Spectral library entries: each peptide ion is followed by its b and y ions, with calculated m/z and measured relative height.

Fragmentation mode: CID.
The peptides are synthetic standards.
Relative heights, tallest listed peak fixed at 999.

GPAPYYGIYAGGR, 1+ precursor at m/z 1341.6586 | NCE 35
523.262 91 y5
636.346 54 y6
649.298 129 b6
693.368 154 y7
706.320 108 b7
819.404 91 b8
856.431 159 y8
982.467 180 b9
1019.495 67 y9
1053.504 172 b10
1110.526 64 b11
1116.547 999 y10
1167.547 85 b12
1187.584 776 y11
1284.637 97 y12

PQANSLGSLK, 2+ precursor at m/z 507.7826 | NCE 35
147.113 10 y1
226.119 270 b2
260.197 21 y2
297.156 84 b3
347.229 25 y3
359.708 3 y7++
395.227 4 y8++
404.250 96 y4
411.199 33 b4
459.256 32 y9++
517.334 35 y5
604.366 69 y6
611.315 14 b6
668.336 6 b7
718.409 177 y7
755.368 15 b8
789.446 999 y8
868.452 23 b9
917.505 154 y9

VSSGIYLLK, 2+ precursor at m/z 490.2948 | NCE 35
147.113 29 y1
187.108 277 b2
260.197 43 y2
274.140 7 b3
325.218 1 y5++
331.161 13 b4
373.281 41 y3
397.245 88 y7++
440.761 14 y8++
444.245 60 b5
536.344 151 y4
607.309 14 b6
649.428 36 y5
706.450 126 y6
720.393 40 b7
793.482 999 y7
833.477 75 b8
880.514 214 y8

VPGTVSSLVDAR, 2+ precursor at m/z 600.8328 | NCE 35
175.119 26 y1
197.128 18 b2
246.156 660 y2
254.150 20 b3
355.198 102 b4
361.183 67 y3
374.203 29 y7++
423.738 20 y8++
454.266 148 b5
460.251 46 y4
474.261 26 y9++
541.298 36 b6
551.299 824 y11++
573.336 303 y5
628.330 12 b7
660.367 164 y6
741.414 36 b8
747.400 352 y7
840.483 34 b9
846.468 175 y8
947.516 51 y9
955.509 999 b10
1004.537 190 y10
1026.547 18 b11
1101.590 18 y11

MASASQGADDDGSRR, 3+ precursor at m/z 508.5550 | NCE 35
166.114 1 y2++
175.119 70 y1
203.085 106 b2
209.630 1 y3++
238.140 28 y4++
290.117 25 b3
295.654 30 y5++
331.220 1 y2
353.167 32 y6++
361.154 10 b4
410.681 6 y7++
418.252 1 y3
446.199 8 y8++
448.186 7 b5
474.710 87 y9++
475.274 87 y4
538.739 41 y10++
576.245 8 b6
582.255 183 y11++
590.300 8 y5
617.774 111 y12++
633.266 1 b7
661.290 999 y13++
675.273 1 b14++
696.809 601 y14++
704.303 2 b8
705.327 10 y6
819.330 4 b9
820.354 2 y7
891.391 1 y8
934.357 2 b10
1049.384 3 b11

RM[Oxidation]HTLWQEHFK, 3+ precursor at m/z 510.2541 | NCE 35
147.113 20 y1
221.105 54 b3++
271.629 313 b4++
294.181 195 y2
304.144 29 b2
328.171 215 b5++
344.674 34 y5++
421.211 231 b6++
431.240 142 y3
437.714 520 y6++
441.203 279 b3
485.240 236 b7++
494.256 131 y7++
542.250 230 b4
544.780 156 y8++
549.761 166 b8++
560.283 224 y4
613.309 158 y9++
618.291 397 b9++
655.334 375 b5
686.827 5 y10++
688.341 365 y5
691.825 392 b10++
841.414 62 b6
874.421 999 y6
969.472 15 b7
987.505 68 y7
1088.552 10 y8
1098.515 24 b8
1235.574 1 b9

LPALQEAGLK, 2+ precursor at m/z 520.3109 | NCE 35
147.113 2 y1
211.144 39 b2
259.153 1 y5++
260.197 5 y2
282.181 54 b3
317.218 16 y3
323.182 6 y6++
379.724 4 y7++
388.255 48 y4
395.265 25 b4
415.243 13 y8++
463.769 999 y9++
517.298 1 y5
523.324 1 b5
645.357 122 y6
652.366 25 b6
723.404 8 b7
758.441 91 y7
780.425 14 b8
829.478 237 y8
893.509 25 b9
926.531 64 y9

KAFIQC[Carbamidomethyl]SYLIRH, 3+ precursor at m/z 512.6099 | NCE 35
156.077 83 y1
200.139 14 b2
213.135 25 y3++
269.677 81 y4++
294.679 62 b5++
312.178 157 y2
347.208 14 b3
351.208 83 y5++
374.694 35 b6++
394.724 48 y6++
418.210 27 b7++
425.262 491 y3
460.292 120 b4
474.740 95 y7++
499.742 28 b8++
538.346 590 y4
556.284 31 b9++
588.350 87 b5
595.311 108 y9++
612.826 8 b10++
668.845 475 y10++
690.876 640 b11++
701.409 260 y5
704.364 999 y11++
748.381 40 b6
788.441 126 y6
835.413 118 b7
948.472 49 y7
998.476 98 b8
1076.531 10 y8
1111.560 26 b9
1189.615 1 y9
1224.645 4 b10

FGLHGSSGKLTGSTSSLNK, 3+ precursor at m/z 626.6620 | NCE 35
205.097 13 b2
228.124 17 b4++
231.140 5 y4++
261.156 66 y2
300.150 41 b6++
318.181 21 b3
325.179 68 y6++
368.695 20 y7++
372.177 10 b8++
374.240 29 y3
397.206 13 y8++
436.225 231 b9++
447.730 44 y9++
455.240 341 b4
461.272 83 y4
492.767 597 b10++
504.272 76 y10++
512.262 125 b5
543.291 324 b11++
548.304 129 y5
568.320 29 y11++
571.801 193 b12++
596.830 67 y12++
599.294 180 b6
615.317 520 b13++
640.346 56 y13++
649.352 177 y6
665.841 64 b14++
683.862 121 y14++
686.326 62 b7
709.357 45 b15++
712.373 999 y15++
736.384 218 y7
743.347 152 b8
752.873 111 b16++
780.902 570 y16++
793.405 748 y8
809.415 157 b17++
837.444 35 y17++
865.955 28 y18++
871.442 344 b9
894.453 790 y9
984.526 32 b10
1007.537 209 y10
1085.574 18 b11
1135.632 2 y11
1142.595 3 b12
1192.653 1 y12
1279.685 6 y13
1366.717 1 y14
1417.707 2 b15
1504.739 2 b16

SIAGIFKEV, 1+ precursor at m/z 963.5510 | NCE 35
329.182 38 b4
375.224 75 y3
442.266 63 b5
522.292 238 y4
589.334 90 b6
635.376 32 y5
692.398 104 y6
717.429 107 b7
763.435 202 y7
846.472 999 b8
876.519 10 y8

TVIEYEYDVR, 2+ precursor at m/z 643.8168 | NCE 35
201.123 139 b2
274.187 150 y2
314.207 107 b3
341.164 2 y5++
389.214 96 y3
422.695 6 y6++
443.250 180 b4
487.217 3 y7++
543.759 808 y8++
552.278 222 y4
593.293 19 y9++
606.313 105 b5
681.320 291 y5
735.356 101 b6
844.384 695 y6
898.419 50 b7
973.426 561 y7
1013.446 127 b8
1086.510 999 y8
1112.515 45 b9
1185.579 2 y9